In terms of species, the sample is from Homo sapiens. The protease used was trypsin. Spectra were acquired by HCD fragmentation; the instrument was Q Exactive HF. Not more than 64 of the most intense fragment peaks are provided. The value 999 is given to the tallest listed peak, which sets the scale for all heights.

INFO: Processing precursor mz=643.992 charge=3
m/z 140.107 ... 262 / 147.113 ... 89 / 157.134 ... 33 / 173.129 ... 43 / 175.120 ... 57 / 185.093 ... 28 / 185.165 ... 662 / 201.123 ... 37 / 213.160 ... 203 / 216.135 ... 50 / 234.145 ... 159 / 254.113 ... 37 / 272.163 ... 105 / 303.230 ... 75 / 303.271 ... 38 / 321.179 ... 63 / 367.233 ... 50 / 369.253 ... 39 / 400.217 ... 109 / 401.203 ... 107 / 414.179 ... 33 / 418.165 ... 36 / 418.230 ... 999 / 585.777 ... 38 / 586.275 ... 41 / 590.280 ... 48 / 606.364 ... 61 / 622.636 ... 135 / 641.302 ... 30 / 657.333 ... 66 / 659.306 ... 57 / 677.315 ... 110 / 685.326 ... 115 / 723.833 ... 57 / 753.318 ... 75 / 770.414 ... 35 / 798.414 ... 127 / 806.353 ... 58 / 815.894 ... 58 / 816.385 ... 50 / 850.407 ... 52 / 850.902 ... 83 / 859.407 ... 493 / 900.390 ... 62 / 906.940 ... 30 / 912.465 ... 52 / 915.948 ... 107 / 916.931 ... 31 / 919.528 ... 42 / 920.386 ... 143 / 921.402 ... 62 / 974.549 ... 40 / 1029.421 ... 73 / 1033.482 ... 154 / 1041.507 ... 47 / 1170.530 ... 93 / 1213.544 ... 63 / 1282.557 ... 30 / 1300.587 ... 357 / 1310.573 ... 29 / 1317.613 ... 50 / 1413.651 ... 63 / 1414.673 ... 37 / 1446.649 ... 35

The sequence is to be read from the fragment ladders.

The precursor sits at m/z 643.992 with charge 3+, so the neutral mass is 1928.954 Da.

The y series goes from the C-terminus, and its starting value is water plus a proton (19.018):
y1 147.113: +128.095 = K
y2 234.145: +87.032 = S
y3 321.179: +87.034 = S
y4 418.230: +97.051 = P
y6 590.280: +172.050 = a gap that could be D + G
y7 677.315: +87.035 = S
y8 806.353: +129.038 = E
y9 920.386: +114.033 = N
y10 1033.482: +113.096 = L/I
y11 1170.530: +137.048 = H
y12 1317.613: +147.083 = F
y13 1446.649: +129.036 = E
End of the y ladder to MH+: 483.31 = a gap, left open

From these steps alone: [gap 483.31]EFHLNES[gap 172.050]PSSK. L stands for leucine or isoleucine, which have the same mass.

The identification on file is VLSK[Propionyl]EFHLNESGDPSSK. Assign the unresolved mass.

483.31: VLSK[Propionyl], 483.306 by calculation
172.050: GD, 172.048 by calculation
Whole peptide: calculated 1928.948 Da, measured 1928.954.

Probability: 90%
Fragment annotation:
| m/z | ion |
|---|---|
| 147.113 | y1 |
| 173.129 | int LS-CO |
| 185.093 | int PS |
| 185.165 | a2 |
| 201.123 | int LS |
| 213.160 | b2 |
| 216.135 | y2-H2O |
| 234.145 | y2 |
| 272.163 | int SK[Propionyl] |
| 321.179 | y3 |
| 400.217 | y4-H2O |
| 401.203 | y4-NH3 |
| 414.179 | int EFH |
| 418.230 | y4 |
| 585.777 | y11^2+ |
| 586.275 | y11^2+ iso1 |
| 590.280 | y6 |
| 659.306 | y12^2+ |
| 677.315 | y7 |
| 723.833 | y13^2+ |
| 806.353 | y8 |
| 815.894 | y14^2+ |
| 850.407 | y15-H2O^2+ |
| 850.902 | y15-NH3^2+ |
| 859.407 | y15^2+ |
| 906.940 | y16-H2O^2+ |
| 915.948 | y16^2+ |
| 920.386 | y9 |
| 1033.482 | y10 |
| 1170.530 | y11 |
| 1300.587 | y12-NH3 |
| 1317.613 | y12 |
| 1446.649 | y13 |